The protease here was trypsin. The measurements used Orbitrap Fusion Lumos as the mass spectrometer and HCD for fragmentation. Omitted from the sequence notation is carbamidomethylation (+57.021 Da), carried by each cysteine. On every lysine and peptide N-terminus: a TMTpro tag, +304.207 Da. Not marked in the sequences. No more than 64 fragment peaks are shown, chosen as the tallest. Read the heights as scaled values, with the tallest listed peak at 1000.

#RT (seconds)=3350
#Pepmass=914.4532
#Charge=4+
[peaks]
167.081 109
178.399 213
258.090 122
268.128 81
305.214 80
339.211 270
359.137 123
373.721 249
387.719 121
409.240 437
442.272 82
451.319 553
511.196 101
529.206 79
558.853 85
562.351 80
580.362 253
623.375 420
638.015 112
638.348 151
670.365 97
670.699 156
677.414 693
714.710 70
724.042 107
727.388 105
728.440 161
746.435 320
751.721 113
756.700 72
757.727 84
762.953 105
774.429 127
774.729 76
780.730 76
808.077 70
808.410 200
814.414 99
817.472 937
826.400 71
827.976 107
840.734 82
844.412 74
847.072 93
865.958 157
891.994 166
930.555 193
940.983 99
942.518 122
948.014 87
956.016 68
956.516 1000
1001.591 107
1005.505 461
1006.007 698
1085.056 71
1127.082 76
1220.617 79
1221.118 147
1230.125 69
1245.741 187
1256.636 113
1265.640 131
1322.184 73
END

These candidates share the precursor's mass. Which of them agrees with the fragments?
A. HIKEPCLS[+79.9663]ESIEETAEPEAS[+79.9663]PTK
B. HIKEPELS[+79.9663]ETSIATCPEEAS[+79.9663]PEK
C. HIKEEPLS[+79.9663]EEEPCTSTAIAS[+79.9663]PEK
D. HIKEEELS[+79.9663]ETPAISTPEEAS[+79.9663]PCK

C - HIKEEPLS[+79.9663]EEEPCTSTAIAS[+79.9663]PEK. In terms of matched b and y ions, the counts are 3 for A, 8 for B, 12 for C and 7 for D.

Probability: 99%
Peaks accounted for: {"internal-PC": 258.090, "tag ion": 305.214, "y(3)(2+)": 339.211, "internal-PCT": 359.137, "y(4)-H3PO4(2+)": 373.721, "y(5)-H3PO4(2+)": 409.240, "b(1)": 442.272, "y(1)": 451.319, "b(4)(2+)": 558.853, "y(2)-H2O": 562.351, "y(2)": 580.362, "b(5)(2+)": 623.375, "y(3)": 677.414, "b(7)(2+)": 728.440, "y(4)-H3PO4": 746.435, "b(8)-H3PO4(2+)": 762.953, "y(5)-H3PO4": 817.472, "y(4)-H2O": 826.400, "y(4)": 844.412, "b(10)-H3PO4(2+)": 891.994, "y(6)-H3PO4": 930.555, "b(10)(2+)": 940.983, "b(11)-H3PO4(2+)": 956.516, "y(7)-H3PO4": 1001.591, "b(11)(2+)": 1005.505, "b(11)(2+) 13C": 1006.007, "b(13)-H3PO4(2+)": 1085.056, "b(5)": 1245.741}